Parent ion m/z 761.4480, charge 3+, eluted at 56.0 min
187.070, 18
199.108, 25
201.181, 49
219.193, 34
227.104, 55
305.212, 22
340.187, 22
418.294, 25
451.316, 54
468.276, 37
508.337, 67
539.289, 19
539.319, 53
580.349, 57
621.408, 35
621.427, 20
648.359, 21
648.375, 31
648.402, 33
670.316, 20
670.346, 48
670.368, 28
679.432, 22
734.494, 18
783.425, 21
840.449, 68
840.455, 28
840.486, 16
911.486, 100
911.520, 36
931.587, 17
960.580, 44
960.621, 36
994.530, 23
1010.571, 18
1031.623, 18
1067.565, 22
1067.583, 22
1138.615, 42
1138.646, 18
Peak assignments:
911.486 → b6+
508.337 → y2+
227.104 → PE internal
451.316 → y1+
539.319 → b2+
670.346 → b3+
1138.615 → b9+
468.276 → b1+
960.621 → y6+
840.455 → b5+
199.108 → PE-CO internal
1067.583 → b8+
340.187 → PEI internal
305.212 → whole tag
783.425 → b4+
621.427 → y3+
1010.571 → b7+
1031.623 → y7+
734.494 → y4+
Putative peptide: [+304.2054]-YAMLGAVGAIAPEILGK[+304.2054] 99%
Modifications: an iTRAQ 8-plex tag on the N-terminus and an iTRAQ 8-plex tag on K17; Formula: C91[13C]14H176N24[15N]2O27S; Mass error: -4.7 ppm; Intensity explained: 53%; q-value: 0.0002; Organism: Arachis hypogaea; Precursor neutral mass: 2281.322 Da; Order not shown by the fragments: P12-E13

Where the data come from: The biological source of the sample is Arachis hypogaea. Experimental condition: run type: fraction series; material: shell; extract: high-pH reversed-phase peptide fraction; itraq channels: mixed treatment conditions. Digestion enzyme: trypsin. Spectra were acquired on TripleTOF 5600.